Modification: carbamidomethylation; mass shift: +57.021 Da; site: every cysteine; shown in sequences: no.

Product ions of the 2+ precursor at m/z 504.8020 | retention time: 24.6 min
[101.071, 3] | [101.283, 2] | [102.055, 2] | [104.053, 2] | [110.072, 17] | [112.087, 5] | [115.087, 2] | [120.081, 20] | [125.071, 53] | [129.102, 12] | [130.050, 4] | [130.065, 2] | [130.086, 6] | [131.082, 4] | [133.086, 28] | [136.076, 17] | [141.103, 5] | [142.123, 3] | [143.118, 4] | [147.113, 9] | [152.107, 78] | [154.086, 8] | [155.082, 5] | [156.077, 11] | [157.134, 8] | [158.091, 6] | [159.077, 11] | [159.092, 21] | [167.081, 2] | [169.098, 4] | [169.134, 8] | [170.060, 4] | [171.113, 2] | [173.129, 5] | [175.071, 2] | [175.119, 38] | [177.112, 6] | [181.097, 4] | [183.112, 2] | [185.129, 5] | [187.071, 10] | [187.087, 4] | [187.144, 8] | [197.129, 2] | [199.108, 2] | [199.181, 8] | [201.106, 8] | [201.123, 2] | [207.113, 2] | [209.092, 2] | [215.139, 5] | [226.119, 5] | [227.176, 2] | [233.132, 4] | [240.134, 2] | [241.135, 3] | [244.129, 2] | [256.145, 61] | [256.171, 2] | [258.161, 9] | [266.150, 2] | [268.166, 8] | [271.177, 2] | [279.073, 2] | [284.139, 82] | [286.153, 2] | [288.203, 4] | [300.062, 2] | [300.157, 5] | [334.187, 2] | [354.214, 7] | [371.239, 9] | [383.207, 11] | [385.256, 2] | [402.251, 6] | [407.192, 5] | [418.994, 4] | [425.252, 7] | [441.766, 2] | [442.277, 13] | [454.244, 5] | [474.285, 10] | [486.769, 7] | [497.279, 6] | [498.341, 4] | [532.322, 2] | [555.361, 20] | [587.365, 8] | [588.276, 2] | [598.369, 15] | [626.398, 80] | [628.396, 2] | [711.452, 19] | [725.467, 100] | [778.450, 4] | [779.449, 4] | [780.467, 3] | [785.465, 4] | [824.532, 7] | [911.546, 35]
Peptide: PWVAIAK(+68.03)R [probable]
Calculated mass: 1007.5916 Da; Bonds covered: 7 of 7; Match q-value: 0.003; From protein: Small ribosomal subunit protein bS1 (rpsA, P0AG69); Location: 266-273; Organism: Escherichia coli; Measured neutral mass: 1007.589 Da; Specificity: one end was not made by the enzyme; Stretches of unproven order: none
Marked peaks:
m/z 112.087: imm. R-NH3
m/z 143.118: int. VA-CO
m/z 157.134: int. AI-CO
m/z 158.091: y1-NH3
m/z 159.092: imm. W
m/z 171.113: int. VA
m/z 175.119: y1
m/z 185.129: int. AI
m/z 256.145: a2
m/z 258.161: int. WV-CO
m/z 268.166: int. AK(+68.03)
m/z 284.139: b2
m/z 286.153: int. WV
m/z 354.214: y2-NH3
m/z 371.239: y2
m/z 383.207: b3
m/z 425.252: y3-NH3
m/z 442.277: y3
m/z 454.244: b4
m/z 555.361: y4
m/z 626.398: y5
m/z 725.467: y6
m/z 911.546: y7

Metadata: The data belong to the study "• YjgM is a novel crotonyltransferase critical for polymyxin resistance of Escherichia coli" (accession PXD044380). Source species: Escherichia coli. Recorded for this sample: material: whole-cell protein; genotype: wild type; extract: crotonyl-lysine peptide enrichment. The peptides result from digestion with trypsin. Recorded with HCD fragmentation (instrument: Q Exactive).